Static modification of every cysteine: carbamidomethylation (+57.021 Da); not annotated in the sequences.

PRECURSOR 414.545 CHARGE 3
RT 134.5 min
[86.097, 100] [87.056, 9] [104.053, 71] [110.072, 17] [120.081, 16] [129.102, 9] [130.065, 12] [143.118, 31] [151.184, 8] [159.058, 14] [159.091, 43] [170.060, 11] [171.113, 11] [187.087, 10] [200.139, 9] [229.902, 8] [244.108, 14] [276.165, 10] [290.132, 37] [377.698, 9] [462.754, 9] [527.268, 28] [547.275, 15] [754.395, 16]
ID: MWGLNINHTR, good
Elemental formula: C54H84N18O14S; Theoretical neutral mass: 1240.6135 Da; Backbone bonds with an ion: 4 of 9; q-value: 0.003; Order not shown by the fragments: M1-W2, G3-L4, N5-I6, N7-H8, T9-R10
Fragment assignments: y2 276.165; y4 527.268; y6 754.395; y6++ 377.698; y8++ 462.754; y9-NH3++ 547.275; a2 290.132; internal GL-CO 143.118; internal GL 171.113; internal WG 244.108; Imm-L/I 86.097; Imm-N 87.056; Imm-M 104.053; Imm-H 110.072; Imm-W 159.091

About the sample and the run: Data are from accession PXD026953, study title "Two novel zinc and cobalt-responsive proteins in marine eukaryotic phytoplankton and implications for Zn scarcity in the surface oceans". Sample details: organism: Thalassiosira pseudonana; strain: CCMP1335; material: whole cells; treatment: zinc added (no cobalt); time: log phase; medium: EDTA-buffered trace metal seawater medium. The peptides come from proteins digested with trypsin. Measured on Q Exactive.